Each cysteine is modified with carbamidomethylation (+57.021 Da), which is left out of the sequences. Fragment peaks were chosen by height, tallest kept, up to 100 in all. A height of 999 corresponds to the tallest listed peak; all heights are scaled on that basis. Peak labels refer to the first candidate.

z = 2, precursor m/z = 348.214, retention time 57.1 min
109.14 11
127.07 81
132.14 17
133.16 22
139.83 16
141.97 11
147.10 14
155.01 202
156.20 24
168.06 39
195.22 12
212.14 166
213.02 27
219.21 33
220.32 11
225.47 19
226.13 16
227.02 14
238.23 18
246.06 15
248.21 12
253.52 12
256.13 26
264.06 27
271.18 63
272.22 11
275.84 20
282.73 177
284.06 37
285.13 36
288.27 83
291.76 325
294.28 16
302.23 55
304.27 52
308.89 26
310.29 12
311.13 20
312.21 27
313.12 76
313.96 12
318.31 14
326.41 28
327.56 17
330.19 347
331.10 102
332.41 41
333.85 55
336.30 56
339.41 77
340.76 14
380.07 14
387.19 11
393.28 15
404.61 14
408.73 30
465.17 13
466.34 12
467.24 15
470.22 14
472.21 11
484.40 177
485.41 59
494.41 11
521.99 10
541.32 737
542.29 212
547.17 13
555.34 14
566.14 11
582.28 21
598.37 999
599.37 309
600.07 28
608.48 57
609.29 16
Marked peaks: y2 +RL at 288.27; y4 +PV at 484.40; y5 +G at 541.32; y6 +G at 598.37; b2 +PG at 155.01; b3 +G at 212.14; b6(2+) +PVR at 282.73; a2 at 127.07; y4 iso1 at 485.41; y5 iso1 at 542.29; y6 iso1 at 599.37
Shortlist:
#1 PGGPVRL	99%
Modified residues: none | Calculated mass: 694.4126 Da | Backbone bonds with an ion: 5 of 6 | Organism: Bos taurus

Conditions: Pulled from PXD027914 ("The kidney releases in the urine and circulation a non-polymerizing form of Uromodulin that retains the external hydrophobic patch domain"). The origin of the sample is Homo sapiens. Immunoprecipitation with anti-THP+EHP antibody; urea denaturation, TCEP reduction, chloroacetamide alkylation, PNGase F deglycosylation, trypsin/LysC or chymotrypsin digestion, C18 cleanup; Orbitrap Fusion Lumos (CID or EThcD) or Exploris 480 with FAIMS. The sample: method: Orbitrap Fusion Lumos, chymotrypsin digest, CID. Digestion enzyme: chymotrypsin. Fragmentation method: CID. Fragment tolerance: 0.5 m/z.